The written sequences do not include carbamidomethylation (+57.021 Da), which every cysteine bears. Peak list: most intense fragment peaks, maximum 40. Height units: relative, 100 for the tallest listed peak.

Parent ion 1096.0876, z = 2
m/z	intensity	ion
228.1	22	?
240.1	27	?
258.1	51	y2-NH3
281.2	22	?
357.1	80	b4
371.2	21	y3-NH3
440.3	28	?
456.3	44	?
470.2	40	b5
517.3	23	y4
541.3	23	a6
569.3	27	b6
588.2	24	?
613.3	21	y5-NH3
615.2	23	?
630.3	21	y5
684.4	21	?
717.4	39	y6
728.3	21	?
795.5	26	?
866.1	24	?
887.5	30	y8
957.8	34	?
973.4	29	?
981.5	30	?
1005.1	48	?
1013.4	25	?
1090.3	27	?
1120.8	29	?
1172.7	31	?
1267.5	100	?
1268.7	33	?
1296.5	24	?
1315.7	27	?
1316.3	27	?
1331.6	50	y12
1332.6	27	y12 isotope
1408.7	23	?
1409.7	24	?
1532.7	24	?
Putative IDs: {"VISGLVYQPEAM[Oxidation]GLSLELQK": "strong"}
Modifications: oxidation on M12
Elemental formula: C98H163N23O31S
Calculated mass: 2190.1606 Da
Bond coverage: 8 of 19
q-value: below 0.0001
Protein match: Ferredoxin (2Fe-2S) (Tery_0754, Q117Z2)
Position in protein: 55-74
Precursor neutral mass: 2190.161 Da

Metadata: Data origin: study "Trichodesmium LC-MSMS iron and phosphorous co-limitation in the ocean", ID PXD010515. This one is from Trichodesmium erythraeum IMS101. Experimental condition: strain: IMS101. Proteins were cut into peptides with trypsin. Which instrument? Orbitrap Fusion. MS2 resolution: low (0.5 m/z tolerance).